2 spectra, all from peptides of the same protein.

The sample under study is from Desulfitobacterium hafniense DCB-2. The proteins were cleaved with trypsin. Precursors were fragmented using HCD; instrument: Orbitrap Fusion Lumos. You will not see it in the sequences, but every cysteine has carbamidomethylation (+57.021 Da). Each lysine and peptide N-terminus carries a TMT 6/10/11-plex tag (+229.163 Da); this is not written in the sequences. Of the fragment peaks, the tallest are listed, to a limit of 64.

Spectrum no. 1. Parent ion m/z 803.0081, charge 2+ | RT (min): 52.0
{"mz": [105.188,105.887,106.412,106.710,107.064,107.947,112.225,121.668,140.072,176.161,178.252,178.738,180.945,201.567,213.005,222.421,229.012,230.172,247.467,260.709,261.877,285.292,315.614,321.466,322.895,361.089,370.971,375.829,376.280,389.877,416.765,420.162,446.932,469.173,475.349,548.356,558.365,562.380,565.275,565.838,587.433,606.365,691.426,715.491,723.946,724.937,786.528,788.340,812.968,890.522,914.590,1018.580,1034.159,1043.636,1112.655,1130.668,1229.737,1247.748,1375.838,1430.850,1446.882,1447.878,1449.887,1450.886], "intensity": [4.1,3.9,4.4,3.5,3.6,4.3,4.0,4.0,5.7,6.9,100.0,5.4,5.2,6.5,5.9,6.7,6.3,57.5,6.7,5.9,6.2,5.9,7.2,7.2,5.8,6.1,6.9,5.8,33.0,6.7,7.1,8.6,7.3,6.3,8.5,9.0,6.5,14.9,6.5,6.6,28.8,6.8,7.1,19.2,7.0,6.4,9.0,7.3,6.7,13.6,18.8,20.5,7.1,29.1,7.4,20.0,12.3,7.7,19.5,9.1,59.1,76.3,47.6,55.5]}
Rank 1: KQAQESVK, near certain, 99%
Peak annotations:
mz,ion
230.172,whole tag
376.280,y1
1043.636,b5
587.433,b1
1018.580,y7
1130.668,b6
715.491,b2
914.590,b4
562.380,y3
890.522,y6
1229.737,b7
786.528,b3
475.349,y2
1112.655,b6-H2O
691.426,y4
606.365,b7-H2O(2+)
565.838,b6(2+)

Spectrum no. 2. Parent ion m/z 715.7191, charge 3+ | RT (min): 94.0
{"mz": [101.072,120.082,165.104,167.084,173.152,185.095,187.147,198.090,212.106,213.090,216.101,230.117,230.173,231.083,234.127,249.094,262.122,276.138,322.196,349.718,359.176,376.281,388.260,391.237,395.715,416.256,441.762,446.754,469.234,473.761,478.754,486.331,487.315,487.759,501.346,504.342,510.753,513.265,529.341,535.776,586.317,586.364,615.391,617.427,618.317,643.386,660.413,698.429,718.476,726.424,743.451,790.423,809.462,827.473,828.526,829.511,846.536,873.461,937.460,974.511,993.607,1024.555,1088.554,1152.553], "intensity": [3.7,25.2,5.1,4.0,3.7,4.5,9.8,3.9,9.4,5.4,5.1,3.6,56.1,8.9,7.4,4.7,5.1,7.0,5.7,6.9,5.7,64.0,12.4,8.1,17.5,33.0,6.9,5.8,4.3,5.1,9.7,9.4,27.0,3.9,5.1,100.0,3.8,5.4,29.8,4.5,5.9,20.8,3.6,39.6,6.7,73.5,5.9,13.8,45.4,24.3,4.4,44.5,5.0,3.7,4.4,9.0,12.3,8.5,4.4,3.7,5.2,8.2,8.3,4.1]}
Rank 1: WLGGM(ox)M(ox)TNFQTIQK, near certain, 99%
Peak annotations:
mz,ion
504.342,y2
643.386,b4
376.281,y1
230.173,whole tag
718.476,y4
790.423,b5
617.427,y3
416.256,b1
529.341,b2
487.315,y2-NH3
120.082,immonium F
726.424,b5-CH4SO
586.364,b3
388.260,a1
846.536,y5
212.106,internal QT-H2O
486.331,y2-H2O
829.511,y5-NH3
231.083,internal M(ox)T-H2O
873.461,b6-CH4SO
1088.554,b8-CH4SO
234.127,internal NF-CO
276.138,internal FQ
993.607,y6
501.346,a2
216.101,internal TN
262.122,internal NF
249.094,internal M(ox)T
937.460,b6
828.526,y5-H2O
1152.553,b8
198.090,internal TN-H2O
974.511,b7-CH4SO
101.072,immonium Q
230.117,internal QT
615.391,a4

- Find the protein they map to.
  Small ribosomal subunit protein uS2 (rpsB, B8FRG5).

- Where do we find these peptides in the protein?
  KQAQESVK (74-81), WLGGMMTNFQTIQK (96-109).

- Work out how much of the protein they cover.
  The sequence coverage is 22 of 244 residues, equal to 9%.